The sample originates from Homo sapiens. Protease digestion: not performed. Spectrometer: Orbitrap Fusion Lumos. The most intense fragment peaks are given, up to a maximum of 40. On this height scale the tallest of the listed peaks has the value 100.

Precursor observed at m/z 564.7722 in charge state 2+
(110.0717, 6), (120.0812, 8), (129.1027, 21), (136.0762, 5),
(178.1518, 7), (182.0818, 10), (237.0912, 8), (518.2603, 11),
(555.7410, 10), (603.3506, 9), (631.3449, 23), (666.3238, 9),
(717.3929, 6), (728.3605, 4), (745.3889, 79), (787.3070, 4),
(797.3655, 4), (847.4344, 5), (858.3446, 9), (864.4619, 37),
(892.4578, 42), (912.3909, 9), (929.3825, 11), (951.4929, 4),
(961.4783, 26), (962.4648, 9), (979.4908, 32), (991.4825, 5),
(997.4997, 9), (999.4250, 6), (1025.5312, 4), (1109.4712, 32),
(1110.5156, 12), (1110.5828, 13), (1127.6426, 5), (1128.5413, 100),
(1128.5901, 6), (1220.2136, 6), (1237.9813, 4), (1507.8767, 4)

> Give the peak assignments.
237.0912 → y2
991.4825 → y8
518.2603 → b4
631.3449 → b5
745.3889 → b6
892.4578 → b7
979.4908 → b8
728.3605 → b6-NH3
961.4783 → b8-H2O
962.4648 → b8-NH3
603.3506 → a5
717.3929 → a6
864.4619 → a7
951.4929 → a8
1128.5413 → precursor
110.0717 → imm H
120.0812 → imm F

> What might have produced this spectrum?
HRSHLNFSM (99%)